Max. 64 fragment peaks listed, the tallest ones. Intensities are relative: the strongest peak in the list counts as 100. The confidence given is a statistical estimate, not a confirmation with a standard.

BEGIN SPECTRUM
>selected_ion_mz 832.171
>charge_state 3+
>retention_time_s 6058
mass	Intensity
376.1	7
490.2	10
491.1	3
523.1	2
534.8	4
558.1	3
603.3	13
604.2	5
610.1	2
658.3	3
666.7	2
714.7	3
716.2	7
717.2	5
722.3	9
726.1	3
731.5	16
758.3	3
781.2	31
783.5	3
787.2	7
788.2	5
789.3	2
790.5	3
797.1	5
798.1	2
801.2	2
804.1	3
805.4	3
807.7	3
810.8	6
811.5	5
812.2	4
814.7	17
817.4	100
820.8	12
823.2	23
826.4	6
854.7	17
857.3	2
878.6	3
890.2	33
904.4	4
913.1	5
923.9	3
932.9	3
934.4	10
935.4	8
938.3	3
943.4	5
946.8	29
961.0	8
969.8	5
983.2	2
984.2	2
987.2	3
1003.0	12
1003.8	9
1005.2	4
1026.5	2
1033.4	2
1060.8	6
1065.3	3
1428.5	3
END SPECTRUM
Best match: [TMT6plex]-K[TMT6plex]YQILNNEVFAILNK[TMT6plex]
Confidence in the match: high
Backbone bonds with an ion: 8 of 14; Protein match: Cytoplasmic FMR1-interacting protein 2 (Cyfip2, Q5SQX6); Protein positions: 1209-1223; Species: Mus musculus; Neutral mass: 2493.491 Da; Stretches of unproven order: K1-N7
Ions assigned: 376.1: y1; 490.2: y2; 491.1: y2 M+1; 603.3: y3; 604.2: y3 M+1; 666.7: b7++; 722.3: a2 or b8-H2O++; 731.5: b8++; 781.2: b9++; 854.7: b10++; 890.2: b11++; 934.4: y6; 946.8: b12++; 1003.0: b13++

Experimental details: The sample under study is from Mus musculus. The peptides come from proteins digested with trypsin. Fragmentation technique: CID. The fragment scans are low resolution (about ±0.5 m/z).